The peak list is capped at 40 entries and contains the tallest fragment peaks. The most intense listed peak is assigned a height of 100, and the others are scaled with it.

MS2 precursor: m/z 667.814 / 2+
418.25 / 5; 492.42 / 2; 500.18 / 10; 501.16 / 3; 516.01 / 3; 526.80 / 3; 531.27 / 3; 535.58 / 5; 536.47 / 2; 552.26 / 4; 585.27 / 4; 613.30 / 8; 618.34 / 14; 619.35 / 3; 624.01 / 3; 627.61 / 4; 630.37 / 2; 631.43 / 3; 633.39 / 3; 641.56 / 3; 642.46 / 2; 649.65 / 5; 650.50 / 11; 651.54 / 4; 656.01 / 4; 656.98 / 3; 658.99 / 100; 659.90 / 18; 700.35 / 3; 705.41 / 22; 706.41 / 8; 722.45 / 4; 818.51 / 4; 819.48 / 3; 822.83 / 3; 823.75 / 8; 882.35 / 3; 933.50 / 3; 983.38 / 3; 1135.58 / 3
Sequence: QASDDISSLNER
P(correct): 99%
Formula: C52H87N17O24
Theoretical neutral mass: 1333.6110 Da
Matched intensity: 64%
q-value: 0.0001
Protein: Myosin heavy chain, non-muscle (CGI_10008717, K1QXX7)
Protein's organism: Magallana gigas
Measured neutral mass: 1333.613 Da
Order not shown by the fragments: Q1-A2, S3-D4, N10-R12
Fragment ions: 418.25 y3, 500.18 b5-NH3, 501.16 b5-NH3 isotope, 531.27 y4, 613.30 b6-NH3, 618.34 y5, 619.35 y5 isotope, 630.37 b6, 658.99 parent-H2O++, 700.35 b7-NH3, 705.41 y6, 706.41 y6 isotope, 818.51 y7, 933.50 y8, 1135.58 y10

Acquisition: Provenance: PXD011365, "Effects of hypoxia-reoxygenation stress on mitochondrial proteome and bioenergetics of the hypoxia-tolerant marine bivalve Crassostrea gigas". The specimen is from Magallana gigas. Sample conditions: material: gill mitochondria; extract: phosphoprotein-enriched mitochondrial proteins. Proteins were cut into peptides with trypsin. MS2 resolution: low (0.5 m/z tolerance).